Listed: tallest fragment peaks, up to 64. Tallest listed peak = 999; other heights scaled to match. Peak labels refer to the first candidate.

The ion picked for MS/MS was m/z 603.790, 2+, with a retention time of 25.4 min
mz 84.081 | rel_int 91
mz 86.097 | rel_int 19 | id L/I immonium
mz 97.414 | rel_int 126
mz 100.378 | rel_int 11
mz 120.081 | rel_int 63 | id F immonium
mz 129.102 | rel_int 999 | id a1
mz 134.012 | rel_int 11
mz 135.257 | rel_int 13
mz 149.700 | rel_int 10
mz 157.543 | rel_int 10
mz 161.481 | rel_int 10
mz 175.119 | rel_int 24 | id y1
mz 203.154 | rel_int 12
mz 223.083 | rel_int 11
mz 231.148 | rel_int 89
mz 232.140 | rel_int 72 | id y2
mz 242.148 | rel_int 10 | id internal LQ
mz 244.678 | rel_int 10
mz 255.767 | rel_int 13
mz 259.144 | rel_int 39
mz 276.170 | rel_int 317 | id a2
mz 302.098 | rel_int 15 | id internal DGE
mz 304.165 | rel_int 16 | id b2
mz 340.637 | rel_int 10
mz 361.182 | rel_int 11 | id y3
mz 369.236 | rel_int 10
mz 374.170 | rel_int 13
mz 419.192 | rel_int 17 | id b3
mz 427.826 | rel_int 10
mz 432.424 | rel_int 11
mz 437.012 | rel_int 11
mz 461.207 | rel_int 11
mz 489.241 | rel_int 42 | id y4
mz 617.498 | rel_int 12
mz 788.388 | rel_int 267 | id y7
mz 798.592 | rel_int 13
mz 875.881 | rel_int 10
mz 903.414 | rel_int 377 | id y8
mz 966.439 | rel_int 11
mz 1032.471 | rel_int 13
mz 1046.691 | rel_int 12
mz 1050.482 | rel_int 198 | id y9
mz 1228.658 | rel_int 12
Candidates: {"(cam)-VFDGELQEGR": 0.85}
PTMs: carbamidomethylation on the N-terminus; Calculated mass: 1205.5677 Da; Protein: Glycinin G1 (GY1, P04776); Observed mass: 1205.565 Da

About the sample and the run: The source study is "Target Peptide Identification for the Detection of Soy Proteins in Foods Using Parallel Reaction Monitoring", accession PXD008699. Derived from Glycine max. Experimental condition: material: seed (soy ingredient); extract: Tris-HCl urea DTT PVPP buffer, tryptic digest. enzyme=trypsin. Spectra were acquired by HCD fragmentation; the instrument was Q Exactive.